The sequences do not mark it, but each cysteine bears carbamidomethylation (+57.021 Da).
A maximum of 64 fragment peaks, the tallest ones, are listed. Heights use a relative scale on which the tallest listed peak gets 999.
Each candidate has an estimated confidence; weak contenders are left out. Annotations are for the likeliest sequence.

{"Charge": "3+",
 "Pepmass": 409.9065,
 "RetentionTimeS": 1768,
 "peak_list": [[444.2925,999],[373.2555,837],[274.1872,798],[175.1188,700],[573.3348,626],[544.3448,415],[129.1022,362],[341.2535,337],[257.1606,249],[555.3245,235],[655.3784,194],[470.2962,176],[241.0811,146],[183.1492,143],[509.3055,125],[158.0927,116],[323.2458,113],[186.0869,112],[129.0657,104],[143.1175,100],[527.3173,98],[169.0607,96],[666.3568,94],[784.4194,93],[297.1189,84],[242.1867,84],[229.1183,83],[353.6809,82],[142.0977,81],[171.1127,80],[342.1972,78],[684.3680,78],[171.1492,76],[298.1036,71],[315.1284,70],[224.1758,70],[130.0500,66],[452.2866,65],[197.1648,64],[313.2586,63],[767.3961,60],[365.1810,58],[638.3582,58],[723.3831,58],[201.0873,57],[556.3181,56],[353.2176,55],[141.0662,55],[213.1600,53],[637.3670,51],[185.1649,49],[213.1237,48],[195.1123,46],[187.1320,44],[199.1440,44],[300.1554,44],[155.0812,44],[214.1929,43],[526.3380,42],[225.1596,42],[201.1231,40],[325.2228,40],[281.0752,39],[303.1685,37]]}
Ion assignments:
y1 +R	175.1188
y2 +V	274.1872
y3 +V	373.2555
y3++	187.1320
y4 +A	444.2925
y5 +E	573.3348
b2 +KL	242.1867
b3 +V	341.2535
b4 +E	470.2962
b5 +G	527.3173
b6 +Q	655.3784
b7 +E	784.4194
y1-NH3	158.0927
y2-NH3	257.1606
y5-H2O	555.3245
y6-NH3	684.3680
y6-H2O++	342.1972
b2-H2O	224.1758
b2-NH3	225.1596
b3-H2O	323.2458
b4-H2O	452.2866
b5-H2O	509.3055
b6-H2O	637.3670
b7-NH3	767.3961
a2	214.1929
a3	313.2586
int(AV-CO)	143.1175
int(AV)	171.1127
int(VV-CO)	171.1492
int(LV-CO)	185.1649
int(GQ)	186.0869
int(VV)	199.1440
int(EA)	201.0873
int(VE-CO)	201.1231
int(LV)	213.1600
int(VE)	229.1183
int(EGQ-H2O)	297.1189
int(EAV)	300.1554
int(EGQ)	315.1284
Plausible peptides: {"KLVEGQEAVVR": "99%"}
Elemental formula: C53H94N16O17
Theoretical neutral mass: 1226.6983 Da
Mass error: -0.5 ppm
Intensity explained: 75%
Source protein: DNA protection during starvation or oxydative stress transcription regulator protein Metalloregulation DNA-binding stress protein (dpsA, Q1LJ63)
Species: Cupriavidus metallidurans
Measured neutral mass: 1226.698 Da
Stretches of unproven order: K1-L2

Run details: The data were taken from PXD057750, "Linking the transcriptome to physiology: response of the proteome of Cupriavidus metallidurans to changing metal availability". The analysed material came from Cupriavidus metallidurans CH34. Recorded for this sample: medium: Tris-buffered mineral salt medium with sodium gluconate. The protein sample was treated with trypsin for digestion. Acquisition details: instrument Orbitrap Exploris 480, fragmentation HCD.